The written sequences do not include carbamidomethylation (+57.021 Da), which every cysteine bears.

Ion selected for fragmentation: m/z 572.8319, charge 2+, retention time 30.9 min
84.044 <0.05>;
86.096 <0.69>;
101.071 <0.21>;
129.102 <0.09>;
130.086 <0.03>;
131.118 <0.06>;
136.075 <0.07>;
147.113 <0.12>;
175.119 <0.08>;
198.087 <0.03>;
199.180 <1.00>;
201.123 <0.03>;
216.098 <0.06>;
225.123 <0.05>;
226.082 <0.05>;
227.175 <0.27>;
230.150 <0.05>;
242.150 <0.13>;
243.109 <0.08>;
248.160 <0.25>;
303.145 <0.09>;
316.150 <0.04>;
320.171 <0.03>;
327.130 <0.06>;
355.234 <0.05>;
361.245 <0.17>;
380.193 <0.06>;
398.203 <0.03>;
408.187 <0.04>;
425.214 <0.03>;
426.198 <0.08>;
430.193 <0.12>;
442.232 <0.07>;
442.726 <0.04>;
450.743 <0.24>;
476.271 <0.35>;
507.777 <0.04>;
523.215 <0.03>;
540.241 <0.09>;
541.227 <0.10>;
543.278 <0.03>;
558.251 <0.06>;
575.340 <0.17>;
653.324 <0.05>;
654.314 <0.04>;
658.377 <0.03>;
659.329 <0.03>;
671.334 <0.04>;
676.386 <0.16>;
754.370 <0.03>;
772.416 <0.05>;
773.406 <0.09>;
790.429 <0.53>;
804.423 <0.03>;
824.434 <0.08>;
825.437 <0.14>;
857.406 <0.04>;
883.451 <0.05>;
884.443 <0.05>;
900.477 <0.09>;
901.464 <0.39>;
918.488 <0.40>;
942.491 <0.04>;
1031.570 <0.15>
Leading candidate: ILQNTVDITK
Match confidence: 0.99
Calculated monoisotopic mass: 1143.6499 Da | Share of listed intensity explained: 78% | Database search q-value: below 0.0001 | Stretches of unproven order: none
What each peak is:
84.044 <0.05> [immonium Q-NH3];
86.096 <0.69> [immonium L/I];
101.071 <0.21> [immonium Q];
129.102 <0.09> [y1-H2O];
130.086 <0.03> [y1-NH3];
131.118 <0.06> [?];
136.075 <0.07> [?];
147.113 <0.12> [y1];
175.119 <0.08> [?];
198.087 <0.03> [internal NT-H2O];
199.180 <1.00> [a2];
201.123 <0.03> [internal TV];
216.098 <0.06> [internal NT];
225.123 <0.05> [?];
226.082 <0.05> [?];
227.175 <0.27> [b2];
230.150 <0.05> [y2-H2O];
242.150 <0.13> [internal LQ];
243.109 <0.08> [internal QN];
248.160 <0.25> [y2];
303.145 <0.09> [?];
316.150 <0.04> [internal TVD];
320.171 <0.03> [?];
327.130 <0.06> [?];
355.234 <0.05> [b3];
361.245 <0.17> [y3];
380.193 <0.06> [?];
398.203 <0.03> [?];
408.187 <0.04> [?];
425.214 <0.03> [?];
426.198 <0.08> [?];
430.193 <0.12> [internal NTVD];
442.232 <0.07> [?];
442.726 <0.04> [?];
450.743 <0.24> [y8-H2O²⁺];
476.271 <0.35> [y4];
507.777 <0.04> [y9-NH3²⁺];
523.215 <0.03> [?];
540.241 <0.09> [?];
541.227 <0.10> [?];
543.278 <0.03> [?];
558.251 <0.06> [?];
575.340 <0.17> [y5];
653.324 <0.05> [?];
654.314 <0.04> [?];
658.377 <0.03> [y6-H2O];
659.329 <0.03> [?];
671.334 <0.04> [?];
676.386 <0.16> [y6];
754.370 <0.03> [?];
772.416 <0.05> [y7-H2O];
773.406 <0.09> [y7-NH3];
790.429 <0.53> [y7];
804.423 <0.03> [?];
824.434 <0.08> [?];
825.437 <0.14> [?];
857.406 <0.04> [?];
883.451 <0.05> [?];
884.443 <0.05> [?];
900.477 <0.09> [y8-H2O];
901.464 <0.39> [y8-NH3];
918.488 <0.40> [y8];
942.491 <0.04> [?];
1031.570 <0.15> [y9]

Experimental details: Species sampled: Prevotella intermedia ATCC 25611 = DSM 20706. The sample: strain: ATCC 25611; medium: brain-heart infusion and tryptic soy broth with hemin, vitamin K and cysteine; time: 24 h growth. Digestion enzyme: trypsin. MS/MS acquired on Orbitrap Fusion Lumos.